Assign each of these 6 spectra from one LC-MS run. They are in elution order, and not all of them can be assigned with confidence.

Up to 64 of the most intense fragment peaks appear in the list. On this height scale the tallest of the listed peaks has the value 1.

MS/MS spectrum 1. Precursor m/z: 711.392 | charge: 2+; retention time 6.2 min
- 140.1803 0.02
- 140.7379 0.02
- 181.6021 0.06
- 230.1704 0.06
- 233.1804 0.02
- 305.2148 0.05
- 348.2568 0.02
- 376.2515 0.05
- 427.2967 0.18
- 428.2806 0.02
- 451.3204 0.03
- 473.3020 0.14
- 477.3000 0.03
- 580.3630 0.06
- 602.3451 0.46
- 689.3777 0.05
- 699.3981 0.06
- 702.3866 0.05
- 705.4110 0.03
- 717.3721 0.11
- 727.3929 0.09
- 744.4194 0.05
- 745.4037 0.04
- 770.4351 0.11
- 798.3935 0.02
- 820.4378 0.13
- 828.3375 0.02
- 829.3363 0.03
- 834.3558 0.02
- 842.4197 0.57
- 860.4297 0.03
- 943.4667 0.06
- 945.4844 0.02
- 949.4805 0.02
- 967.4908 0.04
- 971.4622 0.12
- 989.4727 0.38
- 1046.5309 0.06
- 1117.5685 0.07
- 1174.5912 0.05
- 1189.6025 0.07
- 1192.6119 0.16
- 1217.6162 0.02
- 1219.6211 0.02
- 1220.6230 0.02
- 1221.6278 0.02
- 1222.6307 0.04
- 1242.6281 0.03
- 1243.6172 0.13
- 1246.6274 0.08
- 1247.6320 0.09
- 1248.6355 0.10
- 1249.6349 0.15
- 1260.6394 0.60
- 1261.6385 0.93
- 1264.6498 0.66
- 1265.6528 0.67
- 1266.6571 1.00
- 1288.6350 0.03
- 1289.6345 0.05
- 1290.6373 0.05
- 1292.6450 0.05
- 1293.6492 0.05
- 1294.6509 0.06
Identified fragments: 451.3204 = y1 +K[+304.2071], 602.3451 = y2 +E[+21.9819], 717.3721 = y3 +D, 945.4844 = y5 +VE, 1046.5309 = y6 +T, 376.2515 = b1 +[+304.2071]-A, 477.3000 = b2 +T, 705.4110 = b4 +VE, 820.4378 = b5 +D, 971.4622 = b6 +E[+21.9819], 348.2568 = a1, 943.4667 = a6, 702.3866 = precursor-H2O++, 305.2148 = intact tag
Potential peptides:
- [+304.2071]-ATVEDEK[+304.2071], carrying a sodium ion in place of a proton (+21.982 Da) at an undetermined site, 40%

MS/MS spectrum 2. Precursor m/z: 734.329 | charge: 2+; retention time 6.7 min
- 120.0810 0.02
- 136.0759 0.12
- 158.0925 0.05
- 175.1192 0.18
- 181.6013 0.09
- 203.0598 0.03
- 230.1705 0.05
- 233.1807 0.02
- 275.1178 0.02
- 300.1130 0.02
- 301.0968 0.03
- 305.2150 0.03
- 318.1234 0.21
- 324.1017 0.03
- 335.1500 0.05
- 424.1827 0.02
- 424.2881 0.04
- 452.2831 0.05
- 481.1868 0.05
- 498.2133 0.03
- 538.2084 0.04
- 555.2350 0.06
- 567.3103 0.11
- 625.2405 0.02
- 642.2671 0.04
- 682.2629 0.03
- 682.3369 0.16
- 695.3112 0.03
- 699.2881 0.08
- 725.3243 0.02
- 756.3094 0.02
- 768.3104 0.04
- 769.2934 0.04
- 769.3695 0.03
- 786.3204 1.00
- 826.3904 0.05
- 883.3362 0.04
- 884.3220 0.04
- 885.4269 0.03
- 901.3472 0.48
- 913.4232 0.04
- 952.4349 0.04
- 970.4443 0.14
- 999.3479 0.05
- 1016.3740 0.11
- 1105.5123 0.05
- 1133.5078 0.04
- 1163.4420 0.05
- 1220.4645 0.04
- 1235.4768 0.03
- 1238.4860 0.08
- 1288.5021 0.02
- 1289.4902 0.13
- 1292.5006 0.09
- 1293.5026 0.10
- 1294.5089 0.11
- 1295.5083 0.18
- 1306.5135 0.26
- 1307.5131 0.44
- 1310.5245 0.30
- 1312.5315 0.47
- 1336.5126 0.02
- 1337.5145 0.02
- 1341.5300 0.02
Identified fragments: 175.1192 = y1 +R, 335.1500 = y2 +C[+57.0215], 498.2133 = y3 +Y, 555.2350 = y4 +G, 642.2671 = y5 +S, 699.2881 = y6 +G, 786.3204 = y7 +S, 901.3472 = y8 +D, 1016.3740 = y9 +D, 452.2831 = b1 +[+304.2071]-F, 567.3103 = b2 +D, 682.3369 = b3 +D, 769.3695 = b4 +S, 826.3904 = b5 +G, 913.4232 = b6 +S, 970.4443 = b7 +G, 1133.5078 = b8 +Y, 158.0925 = y1-NH3, 318.1234 = y2-NH3, 481.1868 = y3-NH3, 538.2084 = y4-NH3, 625.2405 = y5-NH3, 682.2629 = y6-NH3, 768.3104 = y7-H2O, 769.2934 = y7-NH3, 883.3362 = y8-H2O, 884.3220 = y8-NH3, 999.3479 = y9-NH3, 952.4349 = b7-H2O, 424.2881 = a1, 885.4269 = a6, 1105.5123 = a8, 725.3243 = precursor-H2O++, 324.1017 = internal-YC[+57.0215], 120.0810 = imm(F), 136.0759 = imm(Y), 305.2150 = intact tag
Potential peptides:
- [+304.2071]-FDDSGSGYC[+57.0215]R, 99%
Share of listed intensity explained: 57%; Bonds covered: 9 of 9; Organism: Mus musculus

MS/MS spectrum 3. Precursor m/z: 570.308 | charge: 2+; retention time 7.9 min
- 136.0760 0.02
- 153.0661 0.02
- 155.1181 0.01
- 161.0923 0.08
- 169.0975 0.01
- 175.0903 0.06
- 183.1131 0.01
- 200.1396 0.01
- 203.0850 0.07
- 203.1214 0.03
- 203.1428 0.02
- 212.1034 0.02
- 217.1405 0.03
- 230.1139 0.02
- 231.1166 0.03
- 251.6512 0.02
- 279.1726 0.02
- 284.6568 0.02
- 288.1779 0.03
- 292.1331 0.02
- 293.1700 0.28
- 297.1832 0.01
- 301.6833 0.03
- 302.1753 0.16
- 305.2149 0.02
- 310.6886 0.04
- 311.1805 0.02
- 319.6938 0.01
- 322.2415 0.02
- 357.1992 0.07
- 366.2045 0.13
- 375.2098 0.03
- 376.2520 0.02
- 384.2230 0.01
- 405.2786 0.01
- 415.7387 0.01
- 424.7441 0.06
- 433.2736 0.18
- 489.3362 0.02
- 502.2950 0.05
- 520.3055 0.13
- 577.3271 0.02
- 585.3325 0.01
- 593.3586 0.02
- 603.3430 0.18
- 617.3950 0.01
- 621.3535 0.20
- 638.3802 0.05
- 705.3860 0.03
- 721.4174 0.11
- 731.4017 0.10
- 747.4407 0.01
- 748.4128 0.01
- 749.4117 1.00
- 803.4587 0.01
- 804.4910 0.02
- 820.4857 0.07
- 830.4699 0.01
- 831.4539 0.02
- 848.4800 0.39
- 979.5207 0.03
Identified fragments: 161.0923 = y2 +AA, 292.1331 = y3 +M, 433.2736 = b1 +[+304.2071]-Q, 520.3055 = b2 +S, 621.3535 = b3 +T, 749.4117 = b4 +Q, 848.4800 = b5 +V, 979.5207 = b6 +M, 502.2950 = b2-H2O, 603.3430 = b3-H2O, 731.4017 = b4-H2O, 830.4699 = b5-H2O, 831.4539 = b5-NH3, 405.2786 = a1, 593.3586 = a3, 721.4174 = a4, 820.4857 = a5, 175.0903 = internal-MA-CO, 203.0850 = internal-MA, 203.1214 = internal-VM-CO, 212.1034 = internal-TQ-H2O, 230.1139 = internal-TQ, 231.1166 = internal-VM, 305.2149 = intact tag
Potential peptides:
- [+304.2071]-QSTQVMAA, 99%
Share of listed intensity explained: 69%; Bonds covered: 6 of 7; Organism: Mus musculus

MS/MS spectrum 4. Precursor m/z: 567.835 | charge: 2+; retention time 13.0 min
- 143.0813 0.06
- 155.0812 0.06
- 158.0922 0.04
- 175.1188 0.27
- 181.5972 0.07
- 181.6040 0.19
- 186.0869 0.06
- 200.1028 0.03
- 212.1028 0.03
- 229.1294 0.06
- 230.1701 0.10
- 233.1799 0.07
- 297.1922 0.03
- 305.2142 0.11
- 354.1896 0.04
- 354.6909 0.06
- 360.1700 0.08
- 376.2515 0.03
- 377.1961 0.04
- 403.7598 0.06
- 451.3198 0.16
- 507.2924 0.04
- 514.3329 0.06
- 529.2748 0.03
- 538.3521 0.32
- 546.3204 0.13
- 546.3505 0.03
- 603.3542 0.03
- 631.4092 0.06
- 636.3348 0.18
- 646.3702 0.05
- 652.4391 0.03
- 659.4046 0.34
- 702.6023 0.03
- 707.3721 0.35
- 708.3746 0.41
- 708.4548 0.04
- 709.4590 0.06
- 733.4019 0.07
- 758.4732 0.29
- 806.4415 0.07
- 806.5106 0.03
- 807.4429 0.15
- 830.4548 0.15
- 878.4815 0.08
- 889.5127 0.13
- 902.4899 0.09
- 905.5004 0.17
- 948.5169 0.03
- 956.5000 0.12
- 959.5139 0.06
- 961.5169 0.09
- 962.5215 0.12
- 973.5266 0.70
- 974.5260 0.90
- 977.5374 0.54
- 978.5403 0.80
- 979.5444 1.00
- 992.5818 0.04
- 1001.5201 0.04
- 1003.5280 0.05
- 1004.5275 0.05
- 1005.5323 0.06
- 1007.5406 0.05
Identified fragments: 175.1188 = y1 +R, 377.1961 = y3 +MA, 646.3702 = y6 +GLV, 733.4019 = y7 +S, 546.3204 = b3 +[+304.2071]-PSG, 659.4046 = b4 +L, 758.4732 = b5 +V, 889.5127 = b6 +M, 158.0922 = y1-NH3, 229.1294 = y2-NH3, 360.1700 = y3-NH3, 631.4092 = a4, 305.2142 = intact tag
Potential peptides:
- [+304.2071]-PSGLVMAR, 99%
Share of listed intensity explained: 17%; Bonds covered: 7 of 7; Organism: Mus musculus

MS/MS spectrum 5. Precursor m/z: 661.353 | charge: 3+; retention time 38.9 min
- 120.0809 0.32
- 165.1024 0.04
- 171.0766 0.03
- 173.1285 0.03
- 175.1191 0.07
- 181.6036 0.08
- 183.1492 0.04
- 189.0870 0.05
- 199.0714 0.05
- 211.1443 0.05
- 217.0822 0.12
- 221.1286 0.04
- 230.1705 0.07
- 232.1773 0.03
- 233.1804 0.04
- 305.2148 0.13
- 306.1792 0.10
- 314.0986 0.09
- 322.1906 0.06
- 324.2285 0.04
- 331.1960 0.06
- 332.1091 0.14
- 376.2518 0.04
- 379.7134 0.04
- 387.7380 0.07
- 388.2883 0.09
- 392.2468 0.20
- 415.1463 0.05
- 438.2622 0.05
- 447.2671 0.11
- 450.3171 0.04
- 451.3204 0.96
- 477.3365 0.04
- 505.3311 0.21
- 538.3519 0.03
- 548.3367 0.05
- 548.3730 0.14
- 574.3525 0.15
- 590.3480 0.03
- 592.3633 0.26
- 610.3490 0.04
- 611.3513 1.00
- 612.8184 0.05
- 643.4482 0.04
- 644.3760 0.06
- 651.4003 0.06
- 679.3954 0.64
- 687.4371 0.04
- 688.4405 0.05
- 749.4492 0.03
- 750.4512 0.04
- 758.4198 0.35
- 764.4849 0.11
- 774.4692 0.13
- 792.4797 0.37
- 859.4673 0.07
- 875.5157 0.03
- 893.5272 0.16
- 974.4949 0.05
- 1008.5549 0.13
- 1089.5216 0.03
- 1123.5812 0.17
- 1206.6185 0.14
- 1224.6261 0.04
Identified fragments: 451.3204 = y1 +K[+304.2071], 611.3513 = y2 +C[+57.0215], 306.1792 = y2++, 758.4198 = y3 +F, 379.7134 = y3++, 859.4673 = y4 +T, 974.4949 = y5 +D, 1089.5216 = y6 +D, 392.2468 = b1 +[+304.2071]-S, 505.3311 = b2 +I, 592.3633 = b3 +S, 679.3954 = b4 +S, 792.4797 = b5 +L, 893.5272 = b6 +T, 1008.5549 = b7 +D, 1123.5812 = b8 +D, 1224.6261 = b9 +T, 574.3525 = b3-H2O, 774.4692 = b5-H2O, 875.5157 = b6-H2O, 1206.6185 = b9-H2O, 477.3365 = a2, 651.4003 = a4, 764.4849 = a5, 189.0870 = internal-TD-CO, 199.0714 = internal-TD-H2O, 217.0822 = internal-TD, 314.0986 = internal-TDD-H2O, 332.1091 = internal-TDD, 120.0809 = imm(F), 305.2148 = intact tag
Potential peptides:
- [+304.2071]-SISSLTDDTFC[+57.0215]K[+304.2071], 99%
Share of listed intensity explained: 78%; Bonds covered: 11 of 11; Organism: Mus musculus

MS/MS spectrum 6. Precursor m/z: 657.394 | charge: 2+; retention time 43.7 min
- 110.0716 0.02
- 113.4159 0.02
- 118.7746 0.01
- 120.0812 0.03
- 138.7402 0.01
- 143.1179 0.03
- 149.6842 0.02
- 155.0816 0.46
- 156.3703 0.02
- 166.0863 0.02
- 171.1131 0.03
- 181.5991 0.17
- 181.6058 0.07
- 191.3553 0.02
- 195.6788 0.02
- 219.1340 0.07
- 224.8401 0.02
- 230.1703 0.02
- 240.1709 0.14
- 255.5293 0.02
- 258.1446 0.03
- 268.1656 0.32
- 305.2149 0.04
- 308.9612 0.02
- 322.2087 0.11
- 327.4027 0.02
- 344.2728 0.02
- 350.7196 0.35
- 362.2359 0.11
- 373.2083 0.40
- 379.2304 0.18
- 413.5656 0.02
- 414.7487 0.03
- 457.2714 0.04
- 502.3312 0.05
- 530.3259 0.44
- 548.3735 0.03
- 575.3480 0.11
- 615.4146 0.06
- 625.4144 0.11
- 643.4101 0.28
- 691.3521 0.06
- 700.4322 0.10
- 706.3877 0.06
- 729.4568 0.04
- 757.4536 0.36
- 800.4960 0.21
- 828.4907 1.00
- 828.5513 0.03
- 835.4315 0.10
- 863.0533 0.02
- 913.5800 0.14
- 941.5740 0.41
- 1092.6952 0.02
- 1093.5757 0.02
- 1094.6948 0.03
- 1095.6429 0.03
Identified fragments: 219.1340 = y2 +IS, 373.2083 = y4 +PG, 362.2359 = b1 +[+304.2071]-G, 530.3259 = b3 +PA, 643.4101 = b4 +I, 700.4322 = b5 +G, 757.4536 = b6 +G, 828.4907 = b7 +A, 941.5740 = b8 +L, 1095.6429 = b10 +PG, 258.1446 = y3-H2O, 502.3312 = a3, 615.4146 = a4, 729.4568 = a6, 800.4960 = a7, 913.5800 = a8, 143.1179 = internal-IG-CO, 155.0816 = internal-PG, 171.1131 = internal-IG, 268.1656 = internal-LPG, 305.2149 = intact tag
Potential peptides:
- [+304.2071]-GPAIGGALPGIS, 99%
Share of listed intensity explained: 70%; Bonds covered: 8 of 11; Organism: Mus musculus

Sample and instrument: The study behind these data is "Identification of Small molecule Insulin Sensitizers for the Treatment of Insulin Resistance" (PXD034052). Species of origin: Mus musculus. Experimental condition: multiplex: pooled TMTpro-16plex channels of mixed experimental conditions. enzyme=trypsin. Fragment spectra were generated by HCD and measured on Orbitrap Eclipse.